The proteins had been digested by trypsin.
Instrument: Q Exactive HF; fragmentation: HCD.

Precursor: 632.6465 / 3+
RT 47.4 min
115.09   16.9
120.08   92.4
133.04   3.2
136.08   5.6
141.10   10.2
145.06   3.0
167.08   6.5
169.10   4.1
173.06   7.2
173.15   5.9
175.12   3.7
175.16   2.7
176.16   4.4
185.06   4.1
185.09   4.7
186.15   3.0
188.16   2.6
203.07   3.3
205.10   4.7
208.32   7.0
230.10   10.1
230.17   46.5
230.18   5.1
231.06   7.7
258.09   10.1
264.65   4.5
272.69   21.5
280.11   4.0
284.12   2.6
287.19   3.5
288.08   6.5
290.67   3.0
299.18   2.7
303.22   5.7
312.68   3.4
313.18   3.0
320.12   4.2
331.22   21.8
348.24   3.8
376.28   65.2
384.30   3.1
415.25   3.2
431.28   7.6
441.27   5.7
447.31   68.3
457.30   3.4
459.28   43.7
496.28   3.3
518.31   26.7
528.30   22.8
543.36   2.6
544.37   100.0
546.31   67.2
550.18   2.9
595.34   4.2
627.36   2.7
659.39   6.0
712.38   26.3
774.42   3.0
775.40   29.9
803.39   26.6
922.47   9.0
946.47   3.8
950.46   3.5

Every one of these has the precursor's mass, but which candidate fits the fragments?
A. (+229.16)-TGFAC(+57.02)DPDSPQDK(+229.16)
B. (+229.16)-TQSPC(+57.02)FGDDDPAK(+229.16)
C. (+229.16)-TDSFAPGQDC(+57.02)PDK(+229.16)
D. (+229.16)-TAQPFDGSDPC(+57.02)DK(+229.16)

Chosen: B ((+229.16)-TQSPC(+57.02)FGDDDPAK(+229.16)). The counts of b and y ions that match are 2 for A, 12 for B, 2 for C and 6 for D.

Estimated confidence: confident, 99%
Fragment annotation:
544.37 y3
120.08 F immonium
447.31 y2
546.31 b3
376.28 y1
230.17 tag ion
459.28 b2
775.40 a5
518.31 a3
803.39 b5
528.30 b3-18
331.22 b1
272.69 y3(2+)
141.10 internal PA-28
258.09 internal PC(+57.02)
230.10 internal PC(+57.02)-28
922.47 a6
231.06 internal DD
431.28 a2
173.06 internal GD
167.08 internal SP-18
288.08 internal GDD
659.39 y4
303.22 a1
441.27 b2-18
185.09 internal SP
205.10 internal FG
320.12 internal FGD
169.10 internal PA
946.47 y7
950.46 b6
203.07 internal DD-28
133.04 C(cam) immonium
774.42 y5
145.06 internal GD-28
284.12 internal DPA